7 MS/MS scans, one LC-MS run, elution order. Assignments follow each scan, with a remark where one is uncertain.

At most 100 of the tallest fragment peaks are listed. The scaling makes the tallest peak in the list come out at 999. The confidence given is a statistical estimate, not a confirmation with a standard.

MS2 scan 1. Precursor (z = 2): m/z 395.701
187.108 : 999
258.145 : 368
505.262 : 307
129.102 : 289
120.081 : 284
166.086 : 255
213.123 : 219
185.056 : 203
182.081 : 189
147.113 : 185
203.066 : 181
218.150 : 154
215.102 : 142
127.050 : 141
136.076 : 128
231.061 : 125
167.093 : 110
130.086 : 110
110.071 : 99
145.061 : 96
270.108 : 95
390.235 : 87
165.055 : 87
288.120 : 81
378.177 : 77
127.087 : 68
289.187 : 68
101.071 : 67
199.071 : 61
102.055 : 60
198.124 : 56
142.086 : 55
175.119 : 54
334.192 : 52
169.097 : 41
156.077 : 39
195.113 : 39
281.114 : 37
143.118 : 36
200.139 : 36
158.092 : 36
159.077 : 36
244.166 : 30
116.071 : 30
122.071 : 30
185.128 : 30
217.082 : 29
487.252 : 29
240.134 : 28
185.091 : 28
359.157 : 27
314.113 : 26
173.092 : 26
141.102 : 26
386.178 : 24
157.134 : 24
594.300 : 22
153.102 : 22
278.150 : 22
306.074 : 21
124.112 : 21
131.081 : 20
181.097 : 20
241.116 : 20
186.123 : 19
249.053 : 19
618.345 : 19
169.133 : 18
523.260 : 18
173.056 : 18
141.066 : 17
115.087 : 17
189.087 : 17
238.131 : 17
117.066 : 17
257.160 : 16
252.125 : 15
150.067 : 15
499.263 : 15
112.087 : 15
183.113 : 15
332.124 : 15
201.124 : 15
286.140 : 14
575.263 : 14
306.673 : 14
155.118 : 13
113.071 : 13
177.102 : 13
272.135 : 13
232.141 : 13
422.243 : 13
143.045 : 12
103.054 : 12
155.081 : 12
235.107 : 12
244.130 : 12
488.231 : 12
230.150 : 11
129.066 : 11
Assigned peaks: 147.113 (y1), 218.150 (y2), 289.187 (y3), 390.235 (y4), 505.262 (y5), 618.345 (y6), 173.056 (b1), 286.140 (b2), 129.102 (y1-H2O), 130.086 (y1-NH3), 200.139 (y2-H2O), 201.124 (y2-NH3), 187.108 (y4-NH3^2+), 487.252 (y5-H2O), 488.231 (y5-NH3), 244.130 (y5-H2O^2+), 145.061 (a1), 258.145 (a2), 270.108 (int(DTA-H2O)), 288.120 (int(DTA)), 359.157 (int(DTAA))
Best candidate: [Carbamidomethyl]-DIDTAAK
Estimated probability: 85%
Other contenders: none of these [15%]
Formula: C32H55N9O14
Backbone bonds with an ion: 6 of 6
Measured neutral mass: 789.387 Da
Residues whose order the peaks leave open: none

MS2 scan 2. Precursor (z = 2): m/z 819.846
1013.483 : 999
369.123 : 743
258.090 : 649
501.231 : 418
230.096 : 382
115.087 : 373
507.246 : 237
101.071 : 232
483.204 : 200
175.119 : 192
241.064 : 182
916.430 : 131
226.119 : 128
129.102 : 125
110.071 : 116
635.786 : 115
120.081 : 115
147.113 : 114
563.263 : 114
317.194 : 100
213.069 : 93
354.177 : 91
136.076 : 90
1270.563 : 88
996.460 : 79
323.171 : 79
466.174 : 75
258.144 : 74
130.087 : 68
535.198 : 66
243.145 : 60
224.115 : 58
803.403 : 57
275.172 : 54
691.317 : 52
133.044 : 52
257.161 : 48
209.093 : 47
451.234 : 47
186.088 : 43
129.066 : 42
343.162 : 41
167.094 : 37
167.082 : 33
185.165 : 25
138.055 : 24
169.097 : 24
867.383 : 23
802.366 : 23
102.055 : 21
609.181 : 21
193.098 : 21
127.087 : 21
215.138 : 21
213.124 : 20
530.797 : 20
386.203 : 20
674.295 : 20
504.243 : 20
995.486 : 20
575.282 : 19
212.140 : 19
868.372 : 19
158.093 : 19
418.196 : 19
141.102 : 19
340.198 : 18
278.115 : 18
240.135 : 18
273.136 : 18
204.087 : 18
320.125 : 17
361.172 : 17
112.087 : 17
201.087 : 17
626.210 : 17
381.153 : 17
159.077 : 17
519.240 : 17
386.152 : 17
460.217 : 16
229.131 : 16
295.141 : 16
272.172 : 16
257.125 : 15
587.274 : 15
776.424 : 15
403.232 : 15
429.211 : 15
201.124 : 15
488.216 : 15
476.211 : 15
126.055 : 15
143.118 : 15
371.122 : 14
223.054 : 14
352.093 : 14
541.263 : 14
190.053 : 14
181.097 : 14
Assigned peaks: 147.113 (y1), 275.172 (y2), 403.232 (y3), 563.263 (y4), 691.317 (y5), 916.430 (y7), 1013.483 (y8), 507.246 (y8^2+), 1270.563 (y10), 635.786 (y10^2+), 258.090 (b2), 369.123 (b3), 466.174 (b4), 626.210 (b5), 129.102 (y1-H2O), 130.087 (y1-NH3), 257.161 (y2-H2O), 258.144 (y2-NH3), 386.203 (y3-NH3), 674.295 (y5-NH3), 996.460 (y8-NH3), 352.093 (b3-NH3), 609.181 (b5-NH3), 133.044 (a1), 230.096 (a2), 181.097 (int(PQ[Ammonia-loss]-CO)), 209.093 (int(PQ[Ammonia-loss])), 226.119 (int(PQ)), 229.131 (int(QQ-CO)), 257.125 (int(QQ)), 323.171 (int(PPQ)), 354.177 (int(PQQ)), 451.234 (int(PPQQ)), 483.204 (int(C[Carbamidomethyl]PPQ)), 101.071 (immonium Q)
Best candidate: C[Carbamidomethyl]PQ[Ammonia-loss]PC[Carbamidomethyl]PPQQC[Carbamidomethyl]QQK
Estimated probability: 75%
Other contenders: none of these [25%]
Measured neutral mass: 1637.677 Da

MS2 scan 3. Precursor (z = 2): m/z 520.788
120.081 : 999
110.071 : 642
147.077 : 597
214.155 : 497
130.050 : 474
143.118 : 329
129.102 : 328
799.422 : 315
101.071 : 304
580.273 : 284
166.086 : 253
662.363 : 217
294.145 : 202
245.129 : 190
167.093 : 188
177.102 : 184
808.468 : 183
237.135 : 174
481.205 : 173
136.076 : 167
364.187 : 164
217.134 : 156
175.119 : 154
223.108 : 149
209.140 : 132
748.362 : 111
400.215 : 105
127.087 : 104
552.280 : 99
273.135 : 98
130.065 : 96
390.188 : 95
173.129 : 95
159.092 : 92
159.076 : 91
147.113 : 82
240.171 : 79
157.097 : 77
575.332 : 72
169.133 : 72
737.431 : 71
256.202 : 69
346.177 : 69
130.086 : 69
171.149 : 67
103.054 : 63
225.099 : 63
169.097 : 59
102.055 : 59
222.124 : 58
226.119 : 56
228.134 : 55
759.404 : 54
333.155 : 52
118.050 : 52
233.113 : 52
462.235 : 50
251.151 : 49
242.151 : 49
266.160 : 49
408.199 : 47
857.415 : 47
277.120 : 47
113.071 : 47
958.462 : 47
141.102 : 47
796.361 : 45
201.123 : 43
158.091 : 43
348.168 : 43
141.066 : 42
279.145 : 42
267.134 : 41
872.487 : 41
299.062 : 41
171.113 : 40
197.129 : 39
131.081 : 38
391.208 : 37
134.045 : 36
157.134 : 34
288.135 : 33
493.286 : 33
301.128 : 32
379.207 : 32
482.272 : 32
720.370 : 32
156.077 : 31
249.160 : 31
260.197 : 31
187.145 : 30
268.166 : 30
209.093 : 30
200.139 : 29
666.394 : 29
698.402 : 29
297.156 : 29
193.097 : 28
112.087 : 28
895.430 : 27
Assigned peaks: none
Best candidate: no reliable match
Measured neutral mass: 1039.561 Da

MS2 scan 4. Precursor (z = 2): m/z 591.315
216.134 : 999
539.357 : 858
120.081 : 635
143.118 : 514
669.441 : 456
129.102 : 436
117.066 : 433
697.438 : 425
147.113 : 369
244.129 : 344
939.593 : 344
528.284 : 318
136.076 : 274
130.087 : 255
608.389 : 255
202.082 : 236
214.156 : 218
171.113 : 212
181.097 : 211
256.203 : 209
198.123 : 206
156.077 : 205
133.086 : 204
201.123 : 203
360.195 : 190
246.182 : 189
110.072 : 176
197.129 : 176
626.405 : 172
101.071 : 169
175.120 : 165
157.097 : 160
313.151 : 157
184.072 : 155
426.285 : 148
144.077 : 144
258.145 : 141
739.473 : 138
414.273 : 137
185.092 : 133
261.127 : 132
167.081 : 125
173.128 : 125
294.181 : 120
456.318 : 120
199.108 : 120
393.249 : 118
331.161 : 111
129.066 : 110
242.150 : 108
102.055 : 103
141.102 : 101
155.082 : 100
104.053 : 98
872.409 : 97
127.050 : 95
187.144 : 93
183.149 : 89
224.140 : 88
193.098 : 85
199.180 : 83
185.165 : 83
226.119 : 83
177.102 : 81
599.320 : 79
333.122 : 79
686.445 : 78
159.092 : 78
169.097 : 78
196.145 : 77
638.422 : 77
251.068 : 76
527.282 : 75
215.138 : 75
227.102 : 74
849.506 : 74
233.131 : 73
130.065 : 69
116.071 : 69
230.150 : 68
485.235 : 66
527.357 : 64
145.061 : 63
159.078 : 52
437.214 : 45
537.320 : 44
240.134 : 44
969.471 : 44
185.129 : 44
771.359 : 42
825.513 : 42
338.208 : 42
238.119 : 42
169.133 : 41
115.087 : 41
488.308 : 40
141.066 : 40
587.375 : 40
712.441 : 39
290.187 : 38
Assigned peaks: 147.113 (y1), 246.182 (y2), 488.308 (y4), 587.375 (y5), 686.445 (y6), 849.506 (y7), 145.061 (b1), 202.082 (b2), 333.122 (b3), 129.102 (y1-H2O), 130.087 (y1-NH3), 184.072 (b2-H2O), 117.066 (a1), 102.055 (immonium E), 104.053 (immonium M), 136.076 (immonium Y)
Best candidate: [Carbamidomethyl]-SGMYVVIEVK
Estimated probability: 35%
Other contenders: none of these [65%]
Measured neutral mass: 1180.615 Da

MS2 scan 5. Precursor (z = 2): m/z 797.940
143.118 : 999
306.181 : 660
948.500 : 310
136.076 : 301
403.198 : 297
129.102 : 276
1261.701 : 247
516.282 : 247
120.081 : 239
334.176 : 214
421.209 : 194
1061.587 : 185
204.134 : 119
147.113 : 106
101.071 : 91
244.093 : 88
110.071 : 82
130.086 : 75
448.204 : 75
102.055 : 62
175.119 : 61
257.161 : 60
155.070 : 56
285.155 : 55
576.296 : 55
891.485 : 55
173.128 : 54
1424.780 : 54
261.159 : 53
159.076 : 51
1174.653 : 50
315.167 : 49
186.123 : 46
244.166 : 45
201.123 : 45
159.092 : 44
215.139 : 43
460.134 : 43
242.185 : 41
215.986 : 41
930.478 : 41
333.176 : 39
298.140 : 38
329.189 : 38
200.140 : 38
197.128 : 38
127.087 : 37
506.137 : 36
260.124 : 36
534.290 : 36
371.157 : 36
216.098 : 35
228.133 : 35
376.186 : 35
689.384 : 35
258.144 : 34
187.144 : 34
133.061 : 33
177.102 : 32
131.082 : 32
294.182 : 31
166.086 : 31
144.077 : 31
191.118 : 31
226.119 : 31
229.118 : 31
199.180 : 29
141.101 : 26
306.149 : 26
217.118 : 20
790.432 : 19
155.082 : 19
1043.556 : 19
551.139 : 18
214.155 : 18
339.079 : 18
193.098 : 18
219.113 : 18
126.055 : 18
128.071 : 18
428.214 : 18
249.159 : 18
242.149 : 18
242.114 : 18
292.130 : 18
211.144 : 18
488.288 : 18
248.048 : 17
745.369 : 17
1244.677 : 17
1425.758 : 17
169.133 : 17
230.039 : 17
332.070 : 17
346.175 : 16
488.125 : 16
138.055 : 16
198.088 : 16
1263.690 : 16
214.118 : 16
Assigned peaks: 147.113 (y1), 204.134 (y2), 333.176 (y3), 448.204 (y4), 576.296 (y5), 689.384 (y6), 790.432 (y7), 891.485 (y8), 948.500 (y9), 1061.587 (y10), 1261.701 (y12), 334.176 (b2), 421.209 (b3), 534.290 (b4), 129.102 (y1-H2O), 130.086 (y1-NH3), 186.123 (y2-H2O), 315.167 (y3-H2O), 403.198 (b3-H2O), 516.282 (b4-H2O), 1244.677 (b11-H2O), 143.118 (a1), 306.181 (a2), 131.082 (int(GT-CO)), 159.076 (int(GT)), 173.128 (int(SI-CO)), 187.144 (int(TL-CO)), 197.128 (int(TL-H2O)), 201.123 (int(SI)), 215.139 (int(TL)), 242.114 (int(GTT-H2O)), 242.185 (int(LK)), 260.124 (int(GTT)), 102.055 (immonium E), 136.076 (immonium Y)
Best candidate: [Carbamidomethyl]-LYSILGTTLKDEGK
Estimated probability: 75%
Other contenders: none of these [25%]
Measured neutral mass: 1593.865 Da

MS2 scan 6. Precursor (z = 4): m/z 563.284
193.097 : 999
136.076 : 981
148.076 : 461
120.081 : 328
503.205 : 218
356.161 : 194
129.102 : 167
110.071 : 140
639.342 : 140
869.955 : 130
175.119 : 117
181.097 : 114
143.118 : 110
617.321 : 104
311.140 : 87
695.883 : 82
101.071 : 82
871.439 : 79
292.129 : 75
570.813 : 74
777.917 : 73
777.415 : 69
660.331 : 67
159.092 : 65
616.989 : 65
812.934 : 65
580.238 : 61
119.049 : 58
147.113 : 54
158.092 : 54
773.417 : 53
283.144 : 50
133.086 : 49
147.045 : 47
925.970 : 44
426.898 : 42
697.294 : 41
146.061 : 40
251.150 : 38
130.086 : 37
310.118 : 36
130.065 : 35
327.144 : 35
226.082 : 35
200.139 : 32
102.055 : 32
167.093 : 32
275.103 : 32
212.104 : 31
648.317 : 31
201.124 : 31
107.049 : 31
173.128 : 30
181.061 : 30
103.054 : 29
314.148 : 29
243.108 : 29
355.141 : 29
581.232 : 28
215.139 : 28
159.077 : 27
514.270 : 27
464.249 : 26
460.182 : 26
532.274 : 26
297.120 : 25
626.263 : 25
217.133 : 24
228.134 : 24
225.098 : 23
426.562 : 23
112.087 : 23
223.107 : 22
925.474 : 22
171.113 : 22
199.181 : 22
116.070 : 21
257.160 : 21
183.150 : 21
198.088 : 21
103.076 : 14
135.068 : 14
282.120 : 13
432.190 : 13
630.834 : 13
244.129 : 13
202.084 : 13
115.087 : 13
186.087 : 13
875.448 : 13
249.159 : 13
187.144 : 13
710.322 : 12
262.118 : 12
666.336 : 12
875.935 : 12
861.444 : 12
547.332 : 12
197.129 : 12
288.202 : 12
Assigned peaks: 175.119 (y1), 464.249 (y4), 871.439 (y7), 514.270 (y8^2+), 570.813 (y9^2+), 639.342 (y10^2+), 426.562 (y10^3+), 695.883 (y11^2+), 777.415 (y12^2+), 812.934 (y13^2+), 869.955 (y14^2+), 626.263 (b4), 697.294 (b5), 158.092 (y1-NH3), 630.834 (y10-NH3^2+), 861.444 (y14-NH3^2+), 925.474 (y15-NH3^2+), 193.097 (a1), 356.161 (a2), 186.087 (int(NA)), 243.108 (int(QN)), 251.150 (int(LH)), 283.144 (int(FY-CO)), 292.129 (int(YQ)), 311.140 (int(FY)), 314.148 (int(QNA)), 101.071 (immonium Q), 110.071 (immonium H), 112.087 (immonium R-NH3), 120.081 (immonium F), 136.076 (immonium Y), 777.917 (y12^2+ 13C), 925.970 (y15-NH3^2+ 13C)
Best candidate: [Carbamidomethyl]-YYQNAYLHLRPFYSTTR
Estimated probability: 65%
Other contenders: none of these [35%]
Measured neutral mass: 2249.107 Da

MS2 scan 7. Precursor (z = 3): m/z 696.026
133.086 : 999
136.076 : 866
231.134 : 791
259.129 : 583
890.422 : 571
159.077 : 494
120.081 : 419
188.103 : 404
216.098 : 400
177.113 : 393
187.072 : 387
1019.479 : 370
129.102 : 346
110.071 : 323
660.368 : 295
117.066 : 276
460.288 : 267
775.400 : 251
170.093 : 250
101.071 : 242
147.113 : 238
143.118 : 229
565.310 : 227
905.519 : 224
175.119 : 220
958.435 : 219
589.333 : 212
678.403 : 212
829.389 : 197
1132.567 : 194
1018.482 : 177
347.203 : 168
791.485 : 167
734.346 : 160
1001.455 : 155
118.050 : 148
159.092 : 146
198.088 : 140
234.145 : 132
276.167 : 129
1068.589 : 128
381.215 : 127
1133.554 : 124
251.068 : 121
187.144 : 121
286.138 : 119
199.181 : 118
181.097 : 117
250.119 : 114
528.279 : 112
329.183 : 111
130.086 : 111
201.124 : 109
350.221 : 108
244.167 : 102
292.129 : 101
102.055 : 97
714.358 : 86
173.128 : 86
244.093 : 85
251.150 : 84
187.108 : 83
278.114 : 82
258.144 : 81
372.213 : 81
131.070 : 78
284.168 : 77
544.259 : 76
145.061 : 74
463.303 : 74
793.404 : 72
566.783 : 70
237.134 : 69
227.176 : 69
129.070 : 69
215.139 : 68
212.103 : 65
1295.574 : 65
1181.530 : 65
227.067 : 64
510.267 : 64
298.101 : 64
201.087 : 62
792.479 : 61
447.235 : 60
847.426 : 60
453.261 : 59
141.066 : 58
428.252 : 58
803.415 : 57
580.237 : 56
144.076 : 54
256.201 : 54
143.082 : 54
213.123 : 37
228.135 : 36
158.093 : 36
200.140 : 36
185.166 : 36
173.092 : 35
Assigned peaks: 175.119 (y1), 276.167 (y2), 347.203 (y3), 460.288 (y4), 589.333 (y5), 660.368 (y6), 775.400 (y7), 890.422 (y8), 1018.482 (y9), 1181.530 (y10), 1295.574 (y11), 145.061 (b1), 216.098 (b2), 329.183 (b3), 428.252 (b4), 565.310 (b5), 678.403 (b6), 791.485 (b7), 905.519 (b8), 453.261 (b8^2+), 1068.589 (b9), 158.093 (y1-NH3), 1001.455 (y9-NH3), 198.088 (b2-H2O), 117.066 (a1), 188.103 (a2), 350.221 (int(IVH)), 463.303 (int(IVHL)), 101.071 (immonium Q), 102.055 (immonium E), 110.071 (immonium H), 136.076 (immonium Y)
Best candidate: [Carbamidomethyl]-SAIVHLINYQDDAELATR
Estimated probability: 85%
Other contenders: none of these [15%]
Formula: C90H144N26O31
Backbone bonds with an ion: 17 of 17
Protein's organism: Homo sapiens
Measured neutral mass: 2085.056 Da
Residues whose order the peaks leave open: none

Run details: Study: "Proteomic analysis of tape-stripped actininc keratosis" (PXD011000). This one is from Homo sapiens. Sample details: material: skin stratum corneum (tape strip); clinical group: actinic keratosis lesion. Proteins were cut into peptides with trypsin. MS instrument: Q Exactive | fragmentation: HCD.